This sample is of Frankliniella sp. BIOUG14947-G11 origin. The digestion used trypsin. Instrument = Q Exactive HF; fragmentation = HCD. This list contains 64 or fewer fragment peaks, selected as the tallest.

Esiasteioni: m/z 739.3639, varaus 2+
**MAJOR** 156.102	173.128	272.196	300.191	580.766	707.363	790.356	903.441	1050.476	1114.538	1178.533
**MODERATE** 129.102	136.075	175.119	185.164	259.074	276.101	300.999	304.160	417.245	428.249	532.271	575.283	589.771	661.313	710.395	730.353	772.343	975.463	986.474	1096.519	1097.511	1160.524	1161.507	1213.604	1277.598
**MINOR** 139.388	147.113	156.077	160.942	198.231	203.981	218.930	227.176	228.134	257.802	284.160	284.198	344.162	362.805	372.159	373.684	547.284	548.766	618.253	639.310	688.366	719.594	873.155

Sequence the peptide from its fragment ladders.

Precursor: m/z 739.3639; charge: 2+; neutral mass: 1476.713 Da.

y series, C-terminal end first, starting from the mass of water plus a proton (19.018):
y1 175.119: +156.101 = R
y2 304.160: +129.041 = E
y3 417.245: +113.085 = L/I
y4 532.271: +115.026 = D
y5 661.313: +129.042 = E
y6 790.356: +129.043 = E
y7 903.441: +113.085 = L/I
y8 1050.476: +147.035 = M(+15.99)
y9 1178.533: +128.057 = Q
y10 1277.598: +99.065 = V
MH+ - last y ion: 200.12 = tentatively L/I + S, or T + V, order unknown

b-ion series, N-terminus onward, starting at 1.007 (a proton):
b ion 300.191: +299.184 = a gap of unknown composition
b ion 428.249: +128.058 = Q
b ion 575.283: +147.034 = M(+15.99)
b ion 688.366: +113.083 = L/I

Result: {200.12}VQM(ox)LEEDLER, incomplete where a mass is shown. L is written for L/I.

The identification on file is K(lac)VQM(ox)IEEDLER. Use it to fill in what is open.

K(lac) weighs 200.116, for the gap of 200.12.
Calculated mass 1476.713 Da; observed 1476.713 Da.

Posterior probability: 90%
Fragment ions:
| m/z | ion |
|---|---|
| 173.13 | a1 |
| 175.12 | y1 |
| 228.13 | internal VQ |
| 272.20 | a2 |
| 276.10 | internal QM(ox) |
| 300.19 | b2 |
| 304.16 | y2 |
| 417.25 | y3 |
| 428.25 | b3 |
| 532.27 | y4 |
| 575.28 | b4 |
| 580.77 | y9-H2O^2 |
| 589.77 | y9^2 |
| 639.31 | y10^2 |
| 661.31 | y5 |
| 688.37 | b5 |
| 707.36 | precursor-CH4SO^2 |
| 730.35 | precursor-H2O^2 |
| 772.34 | y6-H2O |
| 790.36 | y6 |
| 903.44 | y7 |
| 986.47 | y8-CH4SO |
| 1050.48 | y8 |
| 1114.54 | y9-CH4SO |
| 1160.52 | y9-H2O |
| 1161.51 | y9-NH3 |
| 1178.53 | y9 |
| 1213.60 | y10-CH4SO |
| 1277.60 | y10 |